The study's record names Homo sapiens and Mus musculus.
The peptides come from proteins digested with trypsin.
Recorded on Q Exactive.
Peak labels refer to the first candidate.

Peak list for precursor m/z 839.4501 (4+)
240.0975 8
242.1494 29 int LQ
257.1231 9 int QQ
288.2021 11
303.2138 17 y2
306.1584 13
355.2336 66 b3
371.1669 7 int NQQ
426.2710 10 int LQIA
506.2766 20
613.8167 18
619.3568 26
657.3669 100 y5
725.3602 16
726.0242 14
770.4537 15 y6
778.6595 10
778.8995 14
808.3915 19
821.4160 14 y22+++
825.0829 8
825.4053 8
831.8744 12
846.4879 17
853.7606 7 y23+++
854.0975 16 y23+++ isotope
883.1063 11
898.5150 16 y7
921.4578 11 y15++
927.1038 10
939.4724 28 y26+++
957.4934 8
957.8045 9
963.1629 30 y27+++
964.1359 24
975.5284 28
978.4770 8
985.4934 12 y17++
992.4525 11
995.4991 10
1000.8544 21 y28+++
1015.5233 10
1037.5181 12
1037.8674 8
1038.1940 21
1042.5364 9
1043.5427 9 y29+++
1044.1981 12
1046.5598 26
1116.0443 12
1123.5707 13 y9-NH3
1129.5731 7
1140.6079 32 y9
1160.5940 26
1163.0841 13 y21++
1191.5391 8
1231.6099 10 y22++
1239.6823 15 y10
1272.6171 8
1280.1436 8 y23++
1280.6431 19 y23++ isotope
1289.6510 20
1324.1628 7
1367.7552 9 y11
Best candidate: LLQIAGISPHGNALGASMQQQVNQQIPQEKR
Est. probability: 0.99
PTMs: none; Monoisotopic mass: 3353.7626 Da; Precursor error: +2.6 ppm; Protein match: ATP-dependent clpX-like chaperone, mitochondrial (CLPX, O76031); Order not shown by the fragments: G6-S8, G11-L14, G15-A16, S17-Q20, N23-Q24, P27-E29, K30-R31
Likely interfering peptide: AGDM(+15.99)ENAENILTVMR (2+), giving 306.1584 y2, 506.2766 y4, 619.3568 y5, 846.4879 y7, 975.5284 y8, 1046.5598 y9, 1289.6510 y11